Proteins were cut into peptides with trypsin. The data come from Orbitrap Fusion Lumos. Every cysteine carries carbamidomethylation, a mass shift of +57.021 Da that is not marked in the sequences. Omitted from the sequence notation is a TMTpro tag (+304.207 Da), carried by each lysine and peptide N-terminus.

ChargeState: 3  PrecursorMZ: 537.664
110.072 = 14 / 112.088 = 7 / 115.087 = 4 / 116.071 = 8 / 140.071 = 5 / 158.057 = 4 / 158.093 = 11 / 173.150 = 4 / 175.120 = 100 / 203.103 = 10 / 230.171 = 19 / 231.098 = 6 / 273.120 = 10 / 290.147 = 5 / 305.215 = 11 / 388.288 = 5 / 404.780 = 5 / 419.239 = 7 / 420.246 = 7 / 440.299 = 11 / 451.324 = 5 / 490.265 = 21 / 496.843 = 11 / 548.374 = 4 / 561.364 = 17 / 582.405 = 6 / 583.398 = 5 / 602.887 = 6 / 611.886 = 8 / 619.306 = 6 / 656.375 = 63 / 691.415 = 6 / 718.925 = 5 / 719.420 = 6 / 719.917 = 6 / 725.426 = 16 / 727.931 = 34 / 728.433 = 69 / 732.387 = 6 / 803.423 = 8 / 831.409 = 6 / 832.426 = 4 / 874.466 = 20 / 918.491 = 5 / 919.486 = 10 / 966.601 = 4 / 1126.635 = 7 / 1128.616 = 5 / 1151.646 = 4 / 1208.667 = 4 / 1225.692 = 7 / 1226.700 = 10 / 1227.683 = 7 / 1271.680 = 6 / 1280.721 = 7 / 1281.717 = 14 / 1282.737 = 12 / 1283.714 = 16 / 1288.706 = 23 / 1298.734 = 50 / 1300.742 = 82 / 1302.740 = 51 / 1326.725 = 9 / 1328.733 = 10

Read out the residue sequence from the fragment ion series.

Precursor m/z 537.664, charge 3+, neutral mass 1609.970 Da.

From the C-terminus, the y series, with water plus one proton (19.018) as its origin:
y1 175.120: +156.102 = R
y2 290.147: +115.027 = D
y4 490.265: +200.118 = possibly L/I + S, or T + V
y5 619.306: +129.041 = E
y6 732.387: +113.081 = L/I
y7 803.423: +71.036 = A
y8 874.466: +71.043 = A
Step from the last y ion to MH+: 736.51 = K(+304.21) with the terminal +304.21

What the steps support is KAALE[200.118]DR; they leave the rest open. Each L may be isoleucine.

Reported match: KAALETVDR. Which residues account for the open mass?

200.118: TV, 200.116 by calculation
The peptide's calculated mass is 1609.965 Da.

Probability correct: 99%
Peak assignments:
m/z 112.088: immonium R-NH3
m/z 158.093: y1-NH3
m/z 175.120: y1
m/z 273.120: y2-NH3
m/z 290.147: y2
m/z 305.215: whole tag
m/z 404.780: b2++
m/z 440.299: b3++
m/z 490.265: y4
m/z 496.843: b4++
m/z 561.364: b5++
m/z 602.887: b6-H2O++
m/z 611.886: b6++
m/z 619.306: y5
m/z 718.925: b8++
m/z 719.420: b8++ M+1
m/z 719.917: b8++ M+2
m/z 732.387: y6
m/z 803.423: y7
m/z 874.466: y8